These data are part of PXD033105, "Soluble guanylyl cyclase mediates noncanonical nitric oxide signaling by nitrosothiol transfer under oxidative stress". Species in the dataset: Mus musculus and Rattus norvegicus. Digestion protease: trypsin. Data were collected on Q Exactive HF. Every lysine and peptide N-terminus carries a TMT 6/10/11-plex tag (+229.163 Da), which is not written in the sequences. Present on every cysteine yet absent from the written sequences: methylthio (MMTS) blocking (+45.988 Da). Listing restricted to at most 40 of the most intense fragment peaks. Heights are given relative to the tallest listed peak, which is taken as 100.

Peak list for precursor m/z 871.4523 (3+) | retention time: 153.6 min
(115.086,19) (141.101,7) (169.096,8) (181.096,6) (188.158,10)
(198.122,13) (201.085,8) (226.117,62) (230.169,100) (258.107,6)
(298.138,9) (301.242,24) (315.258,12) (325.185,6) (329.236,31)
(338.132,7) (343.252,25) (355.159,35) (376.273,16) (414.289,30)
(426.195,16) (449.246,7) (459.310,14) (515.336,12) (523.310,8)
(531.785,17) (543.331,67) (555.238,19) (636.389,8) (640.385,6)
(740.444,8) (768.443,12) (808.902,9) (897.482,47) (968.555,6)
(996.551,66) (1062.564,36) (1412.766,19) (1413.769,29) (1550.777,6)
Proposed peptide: LAEPQEVPQEAEPAEELM(ox)K [0.99]
Calculated mass: 2611.3457 Da
Precursor mass error: -4.1 ppm
Bonds covered: 11 of 18
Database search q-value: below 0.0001
From protein: A-kinase anchor protein 12 (Akap12, Q5QD51)
Residues: 433-451
Order not fixed by the main ion series: P8-E12, P13-E16
Matched peaks:
230.17 → whole tag
543.33 → b3
996.55 → b7
226.12 → internal-PQ
897.48 → b6
1062.56 → y7
355.16 → internal-EPQ
414.29 → b2
343.25 → b1
555.24 → internal-PQEAE
531.79 → y7^2
376.27 → y1
426.20 → internal-AEPQ
459.31 → y2-CH4SO
198.12 → internal-PQ-CO
515.34 → a3
768.44 → b5
315.26 → a1
808.90 → y12^2
298.14 → internal-AEP
523.31 → y2
169.10 → internal-PA
636.39 → y3
201.09 → internal-AE
740.44 → a5
141.10 → internal-PA-CO
258.11 → internal-QE
968.56 → a7
325.19 → internal-VPQ
1550.78 → b12
640.39 → b4